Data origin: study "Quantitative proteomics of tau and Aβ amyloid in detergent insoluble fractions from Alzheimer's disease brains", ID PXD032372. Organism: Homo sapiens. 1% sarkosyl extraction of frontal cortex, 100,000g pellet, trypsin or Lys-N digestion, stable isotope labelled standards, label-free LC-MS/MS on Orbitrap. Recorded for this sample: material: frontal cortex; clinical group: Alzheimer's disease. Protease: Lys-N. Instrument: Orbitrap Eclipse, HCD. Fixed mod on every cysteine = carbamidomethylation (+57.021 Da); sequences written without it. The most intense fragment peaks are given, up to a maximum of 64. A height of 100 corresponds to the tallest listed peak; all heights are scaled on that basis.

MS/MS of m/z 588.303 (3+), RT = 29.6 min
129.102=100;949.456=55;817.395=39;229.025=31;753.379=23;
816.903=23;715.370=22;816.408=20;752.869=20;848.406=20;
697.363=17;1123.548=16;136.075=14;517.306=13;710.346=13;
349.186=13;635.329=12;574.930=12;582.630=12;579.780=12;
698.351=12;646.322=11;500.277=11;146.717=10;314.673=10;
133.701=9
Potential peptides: {"KVSNAQSVTSERETNI": "very likely"}
Modified residues: none
Chemical formula: C71H123N23O29
Matched intensity: 41%
Bond coverage: 6 of 15
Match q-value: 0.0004
Protein: Monocarboxylate transporter 2 (SLC16A7, O60669)
Residues: 463-478
Neutral mass: 1761.887 Da
Assigned peaks:
| m/z | ion |
|---|---|
| 949.456 | y8 |
| 816.903 | b15++ isotope |
| 715.370 | b7 |
| 816.408 | b15++ |
| 848.406 | y7 |
| 697.363 | b7-H2O |
| 349.186 | b7-H2O++ |
| 635.329 | b12-H2O++ |
| 582.630 | parent-NH3+++ |
| 698.351 | b7-NH3 |
| 500.277 | b5 |
| 314.673 | b6++ |